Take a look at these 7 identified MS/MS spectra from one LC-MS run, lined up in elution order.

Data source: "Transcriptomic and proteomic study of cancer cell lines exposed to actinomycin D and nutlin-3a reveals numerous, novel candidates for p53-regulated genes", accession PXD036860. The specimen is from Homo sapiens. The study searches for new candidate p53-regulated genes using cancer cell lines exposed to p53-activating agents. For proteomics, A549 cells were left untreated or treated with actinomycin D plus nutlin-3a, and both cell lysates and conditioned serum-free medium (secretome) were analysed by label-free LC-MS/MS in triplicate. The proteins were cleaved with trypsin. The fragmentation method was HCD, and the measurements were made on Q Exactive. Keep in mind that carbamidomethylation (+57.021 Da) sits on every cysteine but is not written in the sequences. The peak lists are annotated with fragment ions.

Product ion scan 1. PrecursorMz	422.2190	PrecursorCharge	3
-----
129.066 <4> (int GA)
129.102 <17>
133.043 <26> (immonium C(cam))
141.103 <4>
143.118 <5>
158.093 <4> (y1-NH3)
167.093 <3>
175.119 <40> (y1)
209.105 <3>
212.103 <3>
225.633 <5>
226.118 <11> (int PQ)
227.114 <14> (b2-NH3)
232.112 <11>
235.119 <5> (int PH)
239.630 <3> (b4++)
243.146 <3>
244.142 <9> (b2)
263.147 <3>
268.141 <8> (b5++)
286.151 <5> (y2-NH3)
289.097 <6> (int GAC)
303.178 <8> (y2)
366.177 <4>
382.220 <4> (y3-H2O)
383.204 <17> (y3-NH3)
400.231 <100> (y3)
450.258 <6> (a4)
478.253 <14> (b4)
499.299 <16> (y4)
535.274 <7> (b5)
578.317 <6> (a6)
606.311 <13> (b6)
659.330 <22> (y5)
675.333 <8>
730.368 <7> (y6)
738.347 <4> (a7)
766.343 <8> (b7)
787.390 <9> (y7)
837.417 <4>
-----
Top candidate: SRPHGACVPQR (probable)
Protein: Latent-transforming growth factor beta-binding protein 3 (LTBP3, Q9NS15) | Location: 1291-1301 | Order not fixed by the main ion series: S1-R2, P3-H4

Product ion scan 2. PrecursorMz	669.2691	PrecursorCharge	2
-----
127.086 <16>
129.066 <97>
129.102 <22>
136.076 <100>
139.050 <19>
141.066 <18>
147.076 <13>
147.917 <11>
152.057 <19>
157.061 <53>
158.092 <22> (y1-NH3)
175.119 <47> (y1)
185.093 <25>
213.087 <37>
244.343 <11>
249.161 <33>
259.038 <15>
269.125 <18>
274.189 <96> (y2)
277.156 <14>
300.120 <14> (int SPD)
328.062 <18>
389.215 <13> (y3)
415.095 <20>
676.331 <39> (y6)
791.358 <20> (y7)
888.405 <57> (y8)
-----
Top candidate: CDSSPDSAEDVR (confident)
Order not fixed by the main ion series: C1-S4, S7-E9

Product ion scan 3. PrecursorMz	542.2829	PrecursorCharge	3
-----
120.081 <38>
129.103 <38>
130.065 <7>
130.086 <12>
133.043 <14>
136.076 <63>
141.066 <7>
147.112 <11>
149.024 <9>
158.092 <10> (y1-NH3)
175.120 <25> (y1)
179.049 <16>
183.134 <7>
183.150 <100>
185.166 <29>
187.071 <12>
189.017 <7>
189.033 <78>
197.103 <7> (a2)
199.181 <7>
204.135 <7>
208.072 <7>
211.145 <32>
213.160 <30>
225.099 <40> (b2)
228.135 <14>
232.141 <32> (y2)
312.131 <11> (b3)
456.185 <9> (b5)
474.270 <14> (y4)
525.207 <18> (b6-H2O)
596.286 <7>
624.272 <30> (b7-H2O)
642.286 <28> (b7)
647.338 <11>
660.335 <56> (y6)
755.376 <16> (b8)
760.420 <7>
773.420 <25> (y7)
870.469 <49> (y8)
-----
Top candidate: SHSSGSVLPLGELEGR (confident)
Protein: Macrophage colony-stimulating factor 1 (CSF1, P09603) | Location: 428-443 | Order not fixed by the main ion series: S1-H2, S4-G5, S6-V7, G11-E12, L13-E14

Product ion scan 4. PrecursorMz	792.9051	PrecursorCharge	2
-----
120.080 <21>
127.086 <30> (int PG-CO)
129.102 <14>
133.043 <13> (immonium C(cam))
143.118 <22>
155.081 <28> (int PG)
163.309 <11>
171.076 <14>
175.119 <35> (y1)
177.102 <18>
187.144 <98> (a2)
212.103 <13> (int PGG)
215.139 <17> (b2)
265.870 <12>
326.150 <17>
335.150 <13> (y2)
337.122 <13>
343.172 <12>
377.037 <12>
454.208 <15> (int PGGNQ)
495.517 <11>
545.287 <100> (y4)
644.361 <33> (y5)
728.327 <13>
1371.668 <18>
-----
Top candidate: TLPGGNQCIVPICR (probable)
Order not fixed by the main ion series: T1-L2, P3-I9, P11-I12

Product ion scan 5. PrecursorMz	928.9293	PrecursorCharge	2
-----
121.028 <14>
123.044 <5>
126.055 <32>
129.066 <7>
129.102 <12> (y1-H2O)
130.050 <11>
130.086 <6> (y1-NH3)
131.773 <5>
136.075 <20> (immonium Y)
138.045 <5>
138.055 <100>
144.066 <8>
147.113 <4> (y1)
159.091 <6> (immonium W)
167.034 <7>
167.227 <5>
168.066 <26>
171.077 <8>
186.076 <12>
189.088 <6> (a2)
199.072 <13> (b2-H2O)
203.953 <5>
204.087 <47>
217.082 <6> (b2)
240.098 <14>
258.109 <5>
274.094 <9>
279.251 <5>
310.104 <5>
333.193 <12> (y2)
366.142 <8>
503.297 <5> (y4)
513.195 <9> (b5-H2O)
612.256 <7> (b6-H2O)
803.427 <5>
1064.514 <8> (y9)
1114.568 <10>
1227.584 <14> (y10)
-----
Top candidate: ESEQGVYTCTAQGIWK (probable)
Protein: Complement C1r subcomponent (C1R, P00736) | Location: 421-436 | Order not fixed by the main ion series: E1-S2, E3-V6, T8-Q12, G13-I14

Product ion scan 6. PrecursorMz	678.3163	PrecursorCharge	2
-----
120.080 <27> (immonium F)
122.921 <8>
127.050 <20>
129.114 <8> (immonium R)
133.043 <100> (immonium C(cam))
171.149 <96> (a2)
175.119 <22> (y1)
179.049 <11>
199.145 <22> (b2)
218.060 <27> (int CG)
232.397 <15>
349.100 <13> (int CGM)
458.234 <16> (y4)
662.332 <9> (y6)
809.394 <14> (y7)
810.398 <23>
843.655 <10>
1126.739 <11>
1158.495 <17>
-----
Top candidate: VVCGMFGFPGER (probable)
Protein: Lysyl oxidase homolog 2 (LOXL2, Q9Y4K0) | Location: 229-240 | Order not fixed by the main ion series: C3-M5, G7-F8, P9-E11

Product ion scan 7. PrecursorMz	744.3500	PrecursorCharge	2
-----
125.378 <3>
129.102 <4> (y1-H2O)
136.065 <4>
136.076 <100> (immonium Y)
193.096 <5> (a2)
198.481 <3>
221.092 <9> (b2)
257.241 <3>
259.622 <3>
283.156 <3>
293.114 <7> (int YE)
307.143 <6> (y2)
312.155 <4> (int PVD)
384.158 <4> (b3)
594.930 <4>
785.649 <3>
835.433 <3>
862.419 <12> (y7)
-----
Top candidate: YGYEIPVDMLCK (probable)
Protein: Proteasome subunit alpha type-6 (PSMA6, P60900) | Location: 105-116 | Order not fixed by the main ion series: Y1-G2, E4-I5, P6-L10, C11-K12